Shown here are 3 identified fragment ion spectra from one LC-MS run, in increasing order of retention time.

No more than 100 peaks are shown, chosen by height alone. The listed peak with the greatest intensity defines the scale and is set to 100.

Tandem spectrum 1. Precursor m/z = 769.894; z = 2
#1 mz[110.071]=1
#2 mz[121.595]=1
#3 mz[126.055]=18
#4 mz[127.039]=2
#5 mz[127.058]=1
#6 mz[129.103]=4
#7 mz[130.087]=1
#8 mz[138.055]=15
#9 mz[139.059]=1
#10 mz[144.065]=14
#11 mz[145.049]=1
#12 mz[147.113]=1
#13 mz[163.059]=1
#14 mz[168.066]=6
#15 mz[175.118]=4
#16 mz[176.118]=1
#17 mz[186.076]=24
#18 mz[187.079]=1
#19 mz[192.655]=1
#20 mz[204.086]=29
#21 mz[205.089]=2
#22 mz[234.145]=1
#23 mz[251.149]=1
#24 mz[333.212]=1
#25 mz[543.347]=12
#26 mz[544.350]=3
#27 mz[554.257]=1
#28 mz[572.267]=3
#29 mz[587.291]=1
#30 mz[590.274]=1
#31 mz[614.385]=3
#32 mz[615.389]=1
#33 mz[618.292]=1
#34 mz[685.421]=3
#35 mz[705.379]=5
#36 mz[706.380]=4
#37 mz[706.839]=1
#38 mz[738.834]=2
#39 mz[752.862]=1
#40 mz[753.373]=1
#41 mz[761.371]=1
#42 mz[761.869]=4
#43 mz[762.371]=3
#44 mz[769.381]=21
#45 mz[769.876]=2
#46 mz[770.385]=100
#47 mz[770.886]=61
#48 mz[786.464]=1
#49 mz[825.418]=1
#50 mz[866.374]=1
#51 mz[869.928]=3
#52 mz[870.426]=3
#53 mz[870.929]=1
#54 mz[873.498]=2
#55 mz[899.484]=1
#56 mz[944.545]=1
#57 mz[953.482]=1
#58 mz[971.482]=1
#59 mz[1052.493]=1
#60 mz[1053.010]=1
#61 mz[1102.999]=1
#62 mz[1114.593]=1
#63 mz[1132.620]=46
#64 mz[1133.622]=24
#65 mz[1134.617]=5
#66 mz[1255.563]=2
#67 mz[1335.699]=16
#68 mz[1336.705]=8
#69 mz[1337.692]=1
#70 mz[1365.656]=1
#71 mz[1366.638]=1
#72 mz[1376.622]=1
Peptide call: TSASTAAPIVSK plus O-linked sugar of composition HexNAc2 (+406.159 Da), site not determined
Probability: 0.90
Peaks accounted for: Y0 1132.62, ox HexNAc 204.09, ox HexNAc-H2O 186.08, Y0 M+1 1133.62, Y1 1335.70, ox HexNAc fragment 138.06, ox HexNAc fragment 144.07, y5 543.35, Y1 M+1 1336.71, ox HexNAc-2H2O 168.07, Y0 M+2 1134.62, y1-H2O 129.10, y6 614.39, y7 685.42, b7-H2O 572.27, y5 M+1 544.35, y9 873.50, ox HexNAc M+1 205.09, ox HexNAc-H2O M+1 187.08, y1 147.11, y2 234.15, y10 944.55, b7 590.27, y8 786.46, b10 899.48, y3 333.21, y6 M+1 615.39, ox HexNAc fragment M+1 139.06, y1-NH3 130.09

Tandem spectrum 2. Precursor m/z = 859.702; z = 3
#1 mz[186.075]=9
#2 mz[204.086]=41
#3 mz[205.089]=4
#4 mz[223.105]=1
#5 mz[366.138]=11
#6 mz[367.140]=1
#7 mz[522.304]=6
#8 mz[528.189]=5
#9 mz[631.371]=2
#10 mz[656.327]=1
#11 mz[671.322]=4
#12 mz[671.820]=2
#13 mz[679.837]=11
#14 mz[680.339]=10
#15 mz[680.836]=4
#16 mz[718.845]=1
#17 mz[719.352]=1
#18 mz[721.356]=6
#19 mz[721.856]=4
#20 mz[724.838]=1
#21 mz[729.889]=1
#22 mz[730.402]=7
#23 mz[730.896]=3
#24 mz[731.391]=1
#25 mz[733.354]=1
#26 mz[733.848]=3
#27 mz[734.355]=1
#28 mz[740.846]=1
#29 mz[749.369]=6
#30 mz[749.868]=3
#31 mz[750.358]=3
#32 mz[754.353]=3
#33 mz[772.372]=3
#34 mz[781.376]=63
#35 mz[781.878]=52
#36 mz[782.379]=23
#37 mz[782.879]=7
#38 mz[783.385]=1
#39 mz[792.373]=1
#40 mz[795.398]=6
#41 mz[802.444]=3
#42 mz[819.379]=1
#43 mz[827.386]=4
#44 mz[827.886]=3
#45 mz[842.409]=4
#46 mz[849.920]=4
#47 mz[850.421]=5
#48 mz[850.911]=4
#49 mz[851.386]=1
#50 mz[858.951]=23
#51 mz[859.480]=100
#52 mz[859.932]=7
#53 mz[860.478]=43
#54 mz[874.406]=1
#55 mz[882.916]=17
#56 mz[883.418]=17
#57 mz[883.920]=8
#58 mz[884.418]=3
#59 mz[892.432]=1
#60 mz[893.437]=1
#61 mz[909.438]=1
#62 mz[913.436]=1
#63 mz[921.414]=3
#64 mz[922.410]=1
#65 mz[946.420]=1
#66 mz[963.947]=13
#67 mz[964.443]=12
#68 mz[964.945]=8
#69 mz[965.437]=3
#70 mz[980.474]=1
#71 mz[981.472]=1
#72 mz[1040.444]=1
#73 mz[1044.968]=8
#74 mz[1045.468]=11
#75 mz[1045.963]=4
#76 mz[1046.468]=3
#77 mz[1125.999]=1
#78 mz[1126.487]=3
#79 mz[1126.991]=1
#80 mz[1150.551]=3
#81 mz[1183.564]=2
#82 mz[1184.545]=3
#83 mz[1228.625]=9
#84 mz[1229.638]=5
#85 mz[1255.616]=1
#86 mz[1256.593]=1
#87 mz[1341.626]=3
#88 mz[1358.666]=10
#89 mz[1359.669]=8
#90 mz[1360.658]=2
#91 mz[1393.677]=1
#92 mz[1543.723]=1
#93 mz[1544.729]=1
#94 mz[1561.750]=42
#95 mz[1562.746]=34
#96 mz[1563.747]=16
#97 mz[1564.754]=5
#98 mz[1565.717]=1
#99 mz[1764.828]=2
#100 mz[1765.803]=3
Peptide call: SYKAN[Glycan:HexNAc2Hex5]GTDFSIR picked at isotope +2
Probability: 0.90
PTMs: an N-glycan of composition HexNAc2Hex5 on N5; Share of listed intensity explained: 62%; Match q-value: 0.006; Order taken from the database: S1-K3, G6-D8, F9-I11
Peaks accounted for: Y1 2+ 781.38, Y1 2+ M+1 781.88, Y1 1561.75, ox HexNAc 204.09, Y1 M+1 1562.75, Y1 2+ M+2 782.38, Y2 2+ 882.92, Y2 2+ M+1 883.42, Y1 M+2 1563.75, Y3 2+ 963.95, Y3 2+ M+1 964.44, Y0 2+ 679.84, Y4 2+ M+1 1045.47, ox HexHexNAc 366.14, Y0 2+ M+1 680.34, Y0 1358.67, ox HexNAc-H2O 186.08, Y0 M+1 1359.67, Y2 2+ M+2 883.92, Y3 2+ M+2 964.95, Y4 2+ 1044.97, Y1 2+ M+3 782.88, y6-NH3 721.36, y4 522.30, y7 795.40, ox Hex2HexNAc 528.19, Y1 M+3 1564.75, Y4 2+ M+2 1045.96, Y0 2+ M+2 680.84, ox HexNAc M+1 205.09, Y4 2+ M+3 1046.47, Y2 2+ M+3 884.42, b11 1184.55, Y2 1764.83, Y5 2+ 1126.00, y8-NH3 892.43, y9 M+1 981.47, ox HexHexNAc M+1 367.14, y9 980.47, y8-NH3 M+1 893.44, y8 909.44, a2 223.11, b8-H2O 819.38

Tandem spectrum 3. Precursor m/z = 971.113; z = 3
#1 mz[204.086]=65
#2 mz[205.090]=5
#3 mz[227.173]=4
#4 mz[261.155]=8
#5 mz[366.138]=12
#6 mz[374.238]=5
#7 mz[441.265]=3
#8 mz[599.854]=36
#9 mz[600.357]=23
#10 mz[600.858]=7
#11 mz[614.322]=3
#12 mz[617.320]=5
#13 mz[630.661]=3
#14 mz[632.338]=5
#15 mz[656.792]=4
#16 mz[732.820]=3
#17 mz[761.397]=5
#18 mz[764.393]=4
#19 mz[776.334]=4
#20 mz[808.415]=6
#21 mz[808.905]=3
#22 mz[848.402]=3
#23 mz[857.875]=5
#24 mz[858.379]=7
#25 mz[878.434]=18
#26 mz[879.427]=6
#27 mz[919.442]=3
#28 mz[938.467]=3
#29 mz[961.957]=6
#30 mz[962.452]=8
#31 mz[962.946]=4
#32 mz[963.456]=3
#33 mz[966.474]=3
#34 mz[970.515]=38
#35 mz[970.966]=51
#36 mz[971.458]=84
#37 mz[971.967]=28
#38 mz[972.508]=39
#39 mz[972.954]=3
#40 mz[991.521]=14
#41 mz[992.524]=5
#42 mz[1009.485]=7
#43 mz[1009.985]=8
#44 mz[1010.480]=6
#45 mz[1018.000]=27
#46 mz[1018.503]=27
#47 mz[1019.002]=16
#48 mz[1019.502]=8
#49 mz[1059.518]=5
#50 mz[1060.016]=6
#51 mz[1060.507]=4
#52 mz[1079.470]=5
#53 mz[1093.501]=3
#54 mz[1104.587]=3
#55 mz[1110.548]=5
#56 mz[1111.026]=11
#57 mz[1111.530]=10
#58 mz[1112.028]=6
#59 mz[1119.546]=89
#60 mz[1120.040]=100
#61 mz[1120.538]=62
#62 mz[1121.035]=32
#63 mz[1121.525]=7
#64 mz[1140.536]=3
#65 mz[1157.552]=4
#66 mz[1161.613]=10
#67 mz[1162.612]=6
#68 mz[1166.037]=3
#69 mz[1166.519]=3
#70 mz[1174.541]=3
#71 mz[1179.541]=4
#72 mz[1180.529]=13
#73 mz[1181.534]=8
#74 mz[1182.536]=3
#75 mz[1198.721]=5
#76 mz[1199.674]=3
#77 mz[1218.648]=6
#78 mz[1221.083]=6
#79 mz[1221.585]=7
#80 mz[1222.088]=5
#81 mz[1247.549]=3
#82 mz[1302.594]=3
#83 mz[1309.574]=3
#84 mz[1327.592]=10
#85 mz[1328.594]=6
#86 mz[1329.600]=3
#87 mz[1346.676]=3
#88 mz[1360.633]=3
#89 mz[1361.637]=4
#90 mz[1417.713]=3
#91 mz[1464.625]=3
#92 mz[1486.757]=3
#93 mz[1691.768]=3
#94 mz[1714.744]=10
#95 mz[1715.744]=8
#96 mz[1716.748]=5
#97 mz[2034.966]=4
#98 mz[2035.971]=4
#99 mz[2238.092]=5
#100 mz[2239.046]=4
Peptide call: TKNNC[Carbamidomethyl]AQNIINFNEINK with an N-glycan of about 876 Da, composition not settled
Probability: 0.90
Peaks accounted for: Y1 2+ M+1 1120.04, Y1 2+ 1119.55, ox HexNAc 204.09, Y1 2+ M+2 1120.54, Y1 2+ M+3 1121.04, Y0 2+ M+1 1018.50, Y0 2+ 1018.00, y7 878.43, Y0 2+ M+2 1019.00, y8 991.52, ox HexHexNAc 366.14, Y0 2+ M+3 1019.50, y2 261.16, Y2 2+ M+1 1221.59, Y2 2+ 1221.08, y10 1218.65, y8 M+1 992.52, ox HexNAc M+1 205.09, y3 374.24, y5 617.32, Y2 2+ M+2 1222.09, Y1 2238.09, y6 764.39, Y0 M+1 2035.97, b10 1157.55, internal II 227.17, Y0 2034.97, b10-NH3 1140.54, y9 1104.59

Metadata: The sample comes from Nasonia vitripennis. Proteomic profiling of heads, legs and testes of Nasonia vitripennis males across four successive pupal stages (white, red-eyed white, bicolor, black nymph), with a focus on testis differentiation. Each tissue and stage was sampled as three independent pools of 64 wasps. Protein cleavage by trypsin. Recorded on Q Exactive HF.